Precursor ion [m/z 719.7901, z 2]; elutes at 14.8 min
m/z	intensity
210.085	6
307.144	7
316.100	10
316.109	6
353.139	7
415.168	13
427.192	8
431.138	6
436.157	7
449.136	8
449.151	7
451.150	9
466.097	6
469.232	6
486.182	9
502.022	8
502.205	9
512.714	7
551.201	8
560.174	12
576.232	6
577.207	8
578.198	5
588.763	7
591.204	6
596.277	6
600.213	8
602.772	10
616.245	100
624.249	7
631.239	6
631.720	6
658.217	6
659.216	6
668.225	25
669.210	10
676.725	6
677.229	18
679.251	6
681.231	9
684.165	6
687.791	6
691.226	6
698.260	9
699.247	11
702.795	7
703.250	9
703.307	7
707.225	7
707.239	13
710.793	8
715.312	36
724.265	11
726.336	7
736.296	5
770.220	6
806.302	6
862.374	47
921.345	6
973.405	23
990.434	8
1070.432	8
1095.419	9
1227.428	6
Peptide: SSNC(+57.02)QFVNSVC(+57.02)H
Confidence: 99%
Alternatives: none in contention
Modifications: carbamidomethylation on C4 and carbamidomethylation on C11
Elemental formula: C57H87N19O21S2
Calculated monoisotopic mass: 1437.5765 Da
Mass error: -7.6 ppm
Termini: one end was not made by the enzyme
Peak assignments:
ion	m/z
y2+	316.109
y3+	415.168
b4-H2O+	431.138
b4+	449.151
y4+	502.205
b5-NH3+	560.174
b5+	577.207
y5+	616.245
y10-NH3++	624.249
b6-NH3+	707.239
precursor-H2O++	710.793
y6+	715.312
b6+	724.265
b7-NH3+	806.302
y7+	862.374
y8-NH3+	973.405
y8+	990.434

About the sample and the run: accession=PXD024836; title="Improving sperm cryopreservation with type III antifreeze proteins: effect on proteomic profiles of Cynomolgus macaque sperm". The sample: organism: Macaca fascicularis; material: sperm. Digested with trypsin. The data come from timsTOF Pro.